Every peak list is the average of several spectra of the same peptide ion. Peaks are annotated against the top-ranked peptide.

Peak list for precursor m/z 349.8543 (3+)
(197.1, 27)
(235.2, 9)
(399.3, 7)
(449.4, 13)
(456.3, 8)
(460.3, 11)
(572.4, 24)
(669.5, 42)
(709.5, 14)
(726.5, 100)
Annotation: 572.4 y4+, 669.5 y5+, 709.5 y6-NH3+, 726.5 y6+ or b7+
Proposed peptides:
#1 PSHGPIHFR (90%)
Mods: none
Elemental formula: C48H70N16O11
Explained intensity: 71%
Bonds covered: 2 of 8

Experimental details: The sample comes from Zea mays. Fragmented by HCD. The fragment scans are low resolution (about ±0.5 m/z).